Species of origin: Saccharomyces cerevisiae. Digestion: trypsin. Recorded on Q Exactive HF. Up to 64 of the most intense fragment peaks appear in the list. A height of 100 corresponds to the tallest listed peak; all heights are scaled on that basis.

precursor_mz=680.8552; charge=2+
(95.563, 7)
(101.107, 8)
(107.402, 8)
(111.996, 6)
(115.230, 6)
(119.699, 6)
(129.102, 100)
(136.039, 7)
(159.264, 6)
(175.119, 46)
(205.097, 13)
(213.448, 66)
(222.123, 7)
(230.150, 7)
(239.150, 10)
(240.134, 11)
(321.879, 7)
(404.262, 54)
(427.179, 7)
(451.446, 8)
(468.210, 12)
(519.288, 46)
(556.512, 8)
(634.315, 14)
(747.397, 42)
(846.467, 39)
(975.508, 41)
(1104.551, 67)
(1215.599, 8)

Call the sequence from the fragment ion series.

The precursor's neutral mass is 1359.696 Da, given m/z 680.8552 and charge 2+.

y-ion series, C-terminus onward, starting at 19.018 (water plus a proton):
y1 175.119: +156.101 = R
y3 404.262: +229.143 = possibly K + T
y4 519.288: +115.026 = D
y5 634.315: +115.027 = D
y6 747.397: +113.082 = L/I
y7 846.467: +99.070 = V
y8 975.508: +129.041 = E
y9 1104.551: +129.043 = E
From the end of the y ladder to the whole peptide (MH+): 256.15 = possibly K + Q

From these steps alone: <gap 256.15>EEVLDD<gap 229.143>R. Any L could be I.

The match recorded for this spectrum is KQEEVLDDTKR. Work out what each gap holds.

Gap 256.15 -> KQ (256.154)
Gap 229.143 -> TK (229.143)
The peptide's calculated mass is 1359.699 Da.

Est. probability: 0.99
Annotation: [(101.107, "a1+"), (175.119, "y1+"), (230.150, "internal TK"), (239.150, "b2-H2O+"), (240.134, "b2-NH3+"), (404.262, "y3+"), (519.288, "y4+"), (634.315, "y5+"), (747.397, "y6+"), (846.467, "y7+"), (975.508, "y8+"), (1104.551, "y9+")]